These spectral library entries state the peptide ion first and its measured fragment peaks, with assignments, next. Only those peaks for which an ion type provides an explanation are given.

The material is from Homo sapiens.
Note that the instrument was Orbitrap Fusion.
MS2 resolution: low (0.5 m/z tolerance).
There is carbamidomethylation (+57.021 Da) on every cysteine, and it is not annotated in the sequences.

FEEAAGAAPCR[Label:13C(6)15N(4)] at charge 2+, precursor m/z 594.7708
	641.30 : 100 y6
	185.13 : 66 y1
	712.39 : 66 y7
	277.10 : 61 b2
	249.13 : 59 a2
	783.40 : 47 y8
	912.39 : 46 y9
	513.29 : 45 y4
	442.30 : 38 y3
	642.31 : 36 y6 13C
	586.26 : 35 precursor-H2O²⁺
	424.25 : 30 y3-H2O
	713.36 : 29 y7 13C
	167.03 : 28 y1-H2O
	913.43 : 26 y9 13C
	406.16 : 25 b3
	584.24 : 18 y5
	784.39 : 17 y8 13C
Chance of being right: 99%

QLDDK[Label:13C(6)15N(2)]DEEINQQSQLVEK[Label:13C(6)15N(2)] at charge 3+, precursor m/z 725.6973
	711.40 : 100 y6
	839.49 : 58 y7
	214.09 : 56 a2
	284.20 : 56 y2
	266.13 : 55 y2-H2O
	967.48 : 47 y8
	383.24 : 46 y3
	1081.55 : 43 y9
	835.32 : 39 b7-NH3
	712.36 : 39 y6 13C
	822.48 : 34 y7-NH3
	981.40 : 32 b8
	496.34 : 32 y4
	706.30 : 30 b6-NH3
	455.18 : 28 b4-NH3
	963.36 : 28 b8-H2O
	1082.49 : 27 y9 13C
	454.18 : 26 b4-H2O
	624.33 : 25 y5
	946.37 : 25 b16²⁺
	329.13 : 24 a3
	836.27 : 23 b7-NH3 13C
	225.16 : 22 b2-NH3
	242.11 : 21 b2
	823.47 : 21 y7-NH3 13C
	968.48 : 20 y8 13C
Chance of being right: 99%

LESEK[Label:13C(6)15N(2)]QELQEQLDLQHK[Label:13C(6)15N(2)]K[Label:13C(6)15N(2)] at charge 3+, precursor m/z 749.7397
	215.07 : 100 a2
	784.33 : 58 y6
	243.04 : 56 b2
	1003.12 : 53 y16²⁺
	669.35 : 46 y5
	428.23 : 45 y3
	274.13 : 39 y2-NH3
	723.37 : 35 b6
	1154.58 : 35 y9
	897.50 : 33 y7
	852.34 : 33 b7
	965.50 : 32 b8
	705.40 : 29 b6-H2O
	732.33 : 28 b12²⁺
	556.30 : 25 y4
	1155.61 : 23 y9 13C
	966.48 : 22 b8 13C
	291.21 : 22 y2
	785.38 : 21 y6 13C
	1067.65 : 20 y17²⁺
Chance of being right: 99%

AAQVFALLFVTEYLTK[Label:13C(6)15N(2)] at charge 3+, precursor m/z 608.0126
	762.40 : 100 y6
	1008.50 : 52 y8
	861.45 : 39 y7
	532.30 : 37 y4
	185.10 : 37 y3²⁺
	763.46 : 35 y6 13C
	256.11 : 33 y2
	661.17 : 32 y5
	588.33 : 31 b6
	701.33 : 31 b7
	369.24 : 27 y3
	517.21 : 25 b5
	1009.47 : 23 y8 13C
	271.12 : 22 b3
	862.48 : 20 y7 13C
	1103.63 : 19 y9-H2O
	155.05 : 19 y1
	500.26 : 16 b5-NH3
	533.32 : 15 y4 13C
	702.28 : 15 b7 13C
Chance of being right: 98%